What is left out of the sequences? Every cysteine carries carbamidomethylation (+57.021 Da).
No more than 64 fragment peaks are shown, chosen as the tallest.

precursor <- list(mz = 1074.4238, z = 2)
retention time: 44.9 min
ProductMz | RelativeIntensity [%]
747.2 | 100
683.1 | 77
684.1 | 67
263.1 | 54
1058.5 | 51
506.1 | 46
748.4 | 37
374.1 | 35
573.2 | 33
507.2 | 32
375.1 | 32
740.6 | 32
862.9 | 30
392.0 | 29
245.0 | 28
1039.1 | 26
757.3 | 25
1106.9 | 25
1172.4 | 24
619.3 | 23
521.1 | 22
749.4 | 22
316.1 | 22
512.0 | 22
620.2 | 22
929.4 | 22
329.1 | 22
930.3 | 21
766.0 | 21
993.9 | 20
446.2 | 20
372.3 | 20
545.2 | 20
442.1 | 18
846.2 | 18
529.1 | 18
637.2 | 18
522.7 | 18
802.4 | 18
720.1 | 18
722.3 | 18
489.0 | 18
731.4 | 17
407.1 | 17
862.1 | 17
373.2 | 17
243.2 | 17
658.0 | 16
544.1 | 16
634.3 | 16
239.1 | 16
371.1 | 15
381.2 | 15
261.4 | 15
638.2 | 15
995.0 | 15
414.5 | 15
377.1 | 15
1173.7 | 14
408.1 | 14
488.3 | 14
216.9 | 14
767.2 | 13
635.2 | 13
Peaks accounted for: 374.1 y3, 521.1 y4, 747.2 y6, 862.1 y7, 263.1 b2, 392.0 b3, 506.1 b4, 637.2 b5, 766.0 b6, 245.0 b2-H2O, 489.0 b4-NH3, 488.3 b4-H2O or y8-H2O^2
First choice: M[Oxidation]DENMEFLEMDPEM[Oxidation]AQR
Assignment confidence: 0.70
Close rivals: M[Oxidation]DENMEFLEM[Oxidation]DPEMAQR (confidence 0.30)
Protein match: Vegetative protein 296 (sufC, P80866) | Protein positions: 126-142 | Species: Bacillus subtilis

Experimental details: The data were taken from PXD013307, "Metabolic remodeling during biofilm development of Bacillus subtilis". Sample species: Bacillus subtilis subsp. subtilis NCIB 3610 = ATCC 6051 = DSM 10. Conditions of this sample: strain: NCIB 3610; material: pellicle biofilm cells; time: 28 h. Digestion enzyme: trypsin. How were the ions fragmented? By HCD. The fragment scans are low resolution (about ±0.5 m/z).